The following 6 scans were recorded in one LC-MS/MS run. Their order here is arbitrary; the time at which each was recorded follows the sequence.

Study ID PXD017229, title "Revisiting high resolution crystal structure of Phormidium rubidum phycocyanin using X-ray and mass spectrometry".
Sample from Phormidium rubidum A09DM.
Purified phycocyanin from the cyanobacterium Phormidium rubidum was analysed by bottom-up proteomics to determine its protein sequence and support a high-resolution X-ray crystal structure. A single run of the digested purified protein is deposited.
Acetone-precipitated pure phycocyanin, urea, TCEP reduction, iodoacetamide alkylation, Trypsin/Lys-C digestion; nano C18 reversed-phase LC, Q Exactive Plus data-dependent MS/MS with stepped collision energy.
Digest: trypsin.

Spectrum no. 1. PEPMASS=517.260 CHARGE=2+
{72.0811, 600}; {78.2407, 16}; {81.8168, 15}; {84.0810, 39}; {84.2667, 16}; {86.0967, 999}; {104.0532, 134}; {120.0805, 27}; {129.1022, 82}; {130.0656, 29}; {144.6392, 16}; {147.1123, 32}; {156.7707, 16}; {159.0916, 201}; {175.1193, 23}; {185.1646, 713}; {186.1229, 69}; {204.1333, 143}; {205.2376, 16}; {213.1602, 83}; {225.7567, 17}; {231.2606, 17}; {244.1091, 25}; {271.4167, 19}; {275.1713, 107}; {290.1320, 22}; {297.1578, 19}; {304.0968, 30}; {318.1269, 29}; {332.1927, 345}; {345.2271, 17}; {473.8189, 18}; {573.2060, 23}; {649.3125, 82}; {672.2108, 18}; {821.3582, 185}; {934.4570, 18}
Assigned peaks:
* 147.11 = y1+ +K
* 204.13 = y2+ +G
* 275.17 = y3+ +A
* 332.19 = y4+ +G
* 649.31 = y6+ +MW
* 821.36 = y8+ +GD
* 934.46 = y9+ +I
* 213.16 = b2+ +VI
* 129.10 = y1-H2O+
* 186.12 = y2-H2O+
* 185.16 = a2+
* 244.11 = int. WG
* 290.13 = int. MW-CO
* 304.10 = int. GDM
* 318.13 = int. MW
* 72.08 = imm(V)
* 84.08 = imm(K-NH3)
* 86.10 = imm(L/I)
* 104.05 = imm(M)
* 159.09 = imm(W)
Proposed sequence: VIGDMWGAGK
Confidence: secure, 99%
Other possibilities: nothing close
RT: 54.7 min

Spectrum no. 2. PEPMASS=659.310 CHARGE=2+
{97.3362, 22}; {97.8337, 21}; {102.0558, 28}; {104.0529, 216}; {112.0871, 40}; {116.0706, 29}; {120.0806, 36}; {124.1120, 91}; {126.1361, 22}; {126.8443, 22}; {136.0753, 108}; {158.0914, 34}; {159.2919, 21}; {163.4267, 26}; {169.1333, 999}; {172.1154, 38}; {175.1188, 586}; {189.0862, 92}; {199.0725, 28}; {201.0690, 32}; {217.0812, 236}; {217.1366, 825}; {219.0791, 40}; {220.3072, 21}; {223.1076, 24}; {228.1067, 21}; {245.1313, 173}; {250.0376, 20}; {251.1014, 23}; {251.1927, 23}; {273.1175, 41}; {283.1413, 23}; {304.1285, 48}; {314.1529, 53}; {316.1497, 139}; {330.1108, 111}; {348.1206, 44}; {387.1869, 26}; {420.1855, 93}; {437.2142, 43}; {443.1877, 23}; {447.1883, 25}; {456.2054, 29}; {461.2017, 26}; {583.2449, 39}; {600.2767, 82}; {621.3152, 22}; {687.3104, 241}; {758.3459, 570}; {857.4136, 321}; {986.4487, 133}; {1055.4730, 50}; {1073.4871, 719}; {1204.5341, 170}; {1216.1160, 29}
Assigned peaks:
* 175.12 = y1+ +R
* 437.21 = y3+ +FD
* 600.28 = y4+ +Y
* 687.31 = y5+ +S
* 857.41 = y7+ +IG
* 986.45 = y8+ +E
* 1073.49 = y9+ +S
* 1204.53 = y10+ +M
* 245.13 = b2+ +LM
* 461.20 = b4+ +SE
* 158.09 = y1-NH3+
* 273.12 = y2-NH3+
* 420.19 = y3-NH3+
* 583.24 = y4-NH3+
* 1055.47 = y9-H2O+
* 314.15 = b3-H2O+
* 217.14 = a2+
* 189.09 = int. SE-CO
* 199.07 = int. SE-H2O
* 201.07 = int. MS-H2O
* 217.08 = int. SE
* 219.08 = int. MS
* 223.11 = int. SY-CO
* 251.10 = int. SY
* 330.11 = int. MSE-H2O
* 348.12 = int. MSE
* 387.19 = int. SEIG
* 102.06 = imm(E)
* 104.05 = imm(M)
* 112.09 = imm(R-NH3)
* 120.08 = imm(F)
* 136.08 = imm(Y)
Proposed sequence: LMSEIGSYFDR
Confidence: secure, 99%
Other possibilities: nothing close
RT: 64.5 min

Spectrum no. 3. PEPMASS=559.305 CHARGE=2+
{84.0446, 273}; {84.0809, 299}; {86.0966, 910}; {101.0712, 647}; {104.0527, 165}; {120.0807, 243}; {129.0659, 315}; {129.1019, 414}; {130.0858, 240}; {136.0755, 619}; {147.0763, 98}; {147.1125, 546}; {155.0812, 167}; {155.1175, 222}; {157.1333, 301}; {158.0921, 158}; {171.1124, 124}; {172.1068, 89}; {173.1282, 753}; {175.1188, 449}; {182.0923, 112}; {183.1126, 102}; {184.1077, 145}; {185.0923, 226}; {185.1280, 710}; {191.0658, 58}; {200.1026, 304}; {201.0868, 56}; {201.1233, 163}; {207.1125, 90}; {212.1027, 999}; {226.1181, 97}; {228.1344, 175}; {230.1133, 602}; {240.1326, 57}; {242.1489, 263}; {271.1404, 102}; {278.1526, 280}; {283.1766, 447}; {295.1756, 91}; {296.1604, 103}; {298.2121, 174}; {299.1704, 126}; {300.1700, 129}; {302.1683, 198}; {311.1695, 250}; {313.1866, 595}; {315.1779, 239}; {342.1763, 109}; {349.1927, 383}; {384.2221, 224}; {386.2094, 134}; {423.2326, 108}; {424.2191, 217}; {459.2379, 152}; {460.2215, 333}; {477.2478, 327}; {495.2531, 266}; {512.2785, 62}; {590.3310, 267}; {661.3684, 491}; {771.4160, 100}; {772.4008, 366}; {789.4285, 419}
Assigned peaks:
* 147.11 = y1+ +K
* 278.15 = y2+ +M
* 349.19 = y3+ +A
* 477.25 = y4+ +Q
* 590.33 = y5+ +I
* 661.37 = y6+ +A
* 789.43 = y7+ +Q
* 129.07 = b2+ +GA
* 230.11 = b3+ +T
* 129.10 = y1-H2O+
* 130.09 = y1-NH3+
* 459.24 = y4-H2O+
* 460.22 = y4-NH3+
* 772.40 = y7-NH3+
* 212.10 = b3-H2O+
* 311.17 = b4-H2O+
* 101.07 = a2+
* 157.13 = int. AI-CO
* 172.11 = int. QA-CO
* 173.13 = int. TV-CO
* 183.11 = int. TV-H2O
* 185.13 = int. AI
* 200.10 = int. QA
* 201.12 = int. TV
* 228.13 = int. VQ
* 242.15 = int. IQ
* 299.17 = int. VQA
* 313.19 = int. QAI
* 384.22 = int. AIQA
* 84.04 = imm(Q-NH3)
* 84.08 = imm(K-NH3)
* 86.10 = imm(L/I)
* 104.05 = imm(M)
Proposed sequence: GATVQAIQAMK
Confidence: secure, 99%
Other possibilities: nothing close
RT: 40.8 min

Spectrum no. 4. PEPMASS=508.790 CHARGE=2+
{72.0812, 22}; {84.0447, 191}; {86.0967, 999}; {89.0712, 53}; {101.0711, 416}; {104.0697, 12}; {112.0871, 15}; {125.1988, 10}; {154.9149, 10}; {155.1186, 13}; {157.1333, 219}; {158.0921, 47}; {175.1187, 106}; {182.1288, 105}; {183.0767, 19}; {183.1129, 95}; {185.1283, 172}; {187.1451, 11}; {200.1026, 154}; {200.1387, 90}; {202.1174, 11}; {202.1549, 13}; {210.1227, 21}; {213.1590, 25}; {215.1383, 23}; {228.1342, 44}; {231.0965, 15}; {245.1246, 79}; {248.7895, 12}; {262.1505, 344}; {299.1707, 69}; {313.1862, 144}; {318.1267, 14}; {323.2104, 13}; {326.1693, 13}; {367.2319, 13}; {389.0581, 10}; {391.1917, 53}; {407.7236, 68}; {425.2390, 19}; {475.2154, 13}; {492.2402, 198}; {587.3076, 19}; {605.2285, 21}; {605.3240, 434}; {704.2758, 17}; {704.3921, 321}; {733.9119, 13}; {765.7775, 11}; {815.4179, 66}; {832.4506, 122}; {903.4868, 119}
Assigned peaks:
* 175.12 = y1+ +R
* 262.15 = y2+ +S
* 391.19 = y3+ +E
* 492.24 = y4+ +T
* 605.32 = y5+ +L
* 704.39 = y6+ +V
* 832.45 = y7+ +Q
* 903.49 = y8+ +A
* 185.13 = b2+ +IA
* 313.19 = b3+ +Q
* 158.09 = y1-NH3+
* 245.12 = y2-NH3+
* 475.22 = y4-NH3+
* 587.31 = y5-H2O+
* 815.42 = y7-NH3+
* 407.72 = y7-H2O++
* 157.13 = a2+
* 187.15 = int. LT-CO
* 200.10 = int. AQ
* 200.14 = int. QV-CO
* 213.16 = int. VL
* 215.14 = int. LT
* 228.13 = int. QV
* 231.10 = int. TE
* 299.17 = int. AQV
* 318.13 = int. TES
* 72.08 = imm(V)
* 84.04 = imm(E-H2O)
* 86.10 = imm(L/I)
* 101.07 = imm(Q)
* 112.09 = imm(R-NH3)
Proposed sequence: IAQVLTESR
Confidence: secure, 99%
Other possibilities: nothing close
RT: 35.4 min

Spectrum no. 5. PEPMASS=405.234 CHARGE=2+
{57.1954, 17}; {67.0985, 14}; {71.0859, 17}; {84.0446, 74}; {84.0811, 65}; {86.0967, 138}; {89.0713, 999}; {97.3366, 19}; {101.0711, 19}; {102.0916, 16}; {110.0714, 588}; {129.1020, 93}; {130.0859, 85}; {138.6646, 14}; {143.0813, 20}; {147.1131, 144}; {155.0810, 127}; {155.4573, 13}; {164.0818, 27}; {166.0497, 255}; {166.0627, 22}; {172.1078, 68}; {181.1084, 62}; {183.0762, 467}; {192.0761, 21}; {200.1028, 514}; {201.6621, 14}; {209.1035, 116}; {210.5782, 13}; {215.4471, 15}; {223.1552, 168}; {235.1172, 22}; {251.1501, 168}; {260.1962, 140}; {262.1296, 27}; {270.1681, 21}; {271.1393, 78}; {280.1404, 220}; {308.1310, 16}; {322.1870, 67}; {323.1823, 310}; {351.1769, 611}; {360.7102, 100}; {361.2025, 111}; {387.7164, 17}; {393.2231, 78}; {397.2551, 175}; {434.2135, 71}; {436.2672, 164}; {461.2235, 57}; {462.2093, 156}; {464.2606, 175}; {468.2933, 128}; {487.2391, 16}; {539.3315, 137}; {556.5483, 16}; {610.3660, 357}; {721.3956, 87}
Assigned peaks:
* 147.11 = y1+ +K
* 260.20 = y2+ +I
* 397.26 = y3+ +H
* 468.29 = y4+ +A
* 539.33 = y5+ +A
* 270.17 = y5++
* 610.37 = y6+ +A
* 200.10 = b2+ +AQ
* 271.14 = b3+ +A
* 129.10 = y1-H2O+
* 130.09 = y1-NH3+
* 721.40 = y7-NH3+
* 361.20 = y7-NH3++
* 183.08 = b2-NH3+
* 172.11 = a2+
* 143.08 = int. AA
* 181.11 = int. AH-CO
* 209.10 = int. AH
* 223.16 = int. HI-CO
* 251.15 = int. HI
* 280.14 = int. AAH
* 322.19 = int. AHI
* 351.18 = int. AAAH
* 393.22 = int. AAHI
* 84.04 = imm(Q-NH3)
* 84.08 = imm(K-NH3)
* 86.10 = imm(L/I)
* 101.07 = imm(Q)
* 110.07 = imm(H)
Proposed sequence: AQAAAHIK
Confidence: secure, 99%
Other possibilities: nothing close
RT: 12.8 min

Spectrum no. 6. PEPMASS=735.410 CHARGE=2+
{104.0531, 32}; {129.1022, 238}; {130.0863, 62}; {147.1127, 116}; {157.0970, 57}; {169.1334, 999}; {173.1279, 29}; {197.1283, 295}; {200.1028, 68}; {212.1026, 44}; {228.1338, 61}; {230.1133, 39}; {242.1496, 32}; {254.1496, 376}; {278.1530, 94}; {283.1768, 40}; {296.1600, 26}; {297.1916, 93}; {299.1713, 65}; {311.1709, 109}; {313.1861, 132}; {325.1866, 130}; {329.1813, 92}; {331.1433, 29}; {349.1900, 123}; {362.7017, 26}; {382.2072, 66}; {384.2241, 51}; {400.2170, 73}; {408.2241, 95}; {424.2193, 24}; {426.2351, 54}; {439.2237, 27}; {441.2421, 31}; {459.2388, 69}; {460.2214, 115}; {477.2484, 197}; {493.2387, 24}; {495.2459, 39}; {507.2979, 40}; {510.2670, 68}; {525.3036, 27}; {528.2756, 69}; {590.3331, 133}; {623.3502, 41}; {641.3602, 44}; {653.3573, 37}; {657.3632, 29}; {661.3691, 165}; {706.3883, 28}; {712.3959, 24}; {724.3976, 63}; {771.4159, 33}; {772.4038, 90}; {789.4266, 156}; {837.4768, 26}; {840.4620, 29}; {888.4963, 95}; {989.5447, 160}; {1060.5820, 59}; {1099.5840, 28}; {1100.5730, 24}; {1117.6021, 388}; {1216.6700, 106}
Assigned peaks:
* 147.11 = y1+ +K
* 278.15 = y2+ +M
* 349.19 = y3+ +A
* 477.25 = y4+ +Q
* 590.33 = y5+ +I
* 661.37 = y6+ +A
* 789.43 = y7+ +Q
* 888.50 = y8+ +V
* 989.54 = y9+ +T
* 1060.58 = y10+ +A
* 1117.60 = y11+ +G
* 1216.67 = y12+ +V
* 657.36 = y13++ +P
* 157.10 = b2+ +GV
* 254.15 = b3+ +P
* 130.09 = y1-NH3+
* 459.24 = y4-H2O+
* 460.22 = y4-NH3+
* 772.40 = y7-NH3+
* 1099.58 = y11-H2O+
* 1100.57 = y11-NH3+
* 129.10 = a2+
* 169.13 = int. VP-CO
* 197.13 = int. VP
* 200.10 = int. QA
* 212.10 = int. GAT-H2O
* 228.13 = int. VQ
* 230.11 = int. GAT
* 242.15 = int. IQ
* 299.17 = int. VQA
* 311.17 = int. TVQ-H2O
* 313.19 = int. QAI
* 325.19 = int. PVGA
* 329.18 = int. TVQ
* 331.14 = int. QAM
* 384.22 = int. AIQA
* 400.22 = int. ATVQ
* 426.24 = int. PVGAT
* 441.24 = int. QAIQ
* 525.30 = int. PVGATV
* 104.05 = imm(M)
Proposed sequence: GVPVGATVQAIQAMK
Confidence: secure, 99%
Other possibilities: nothing close
RT: 62.5 min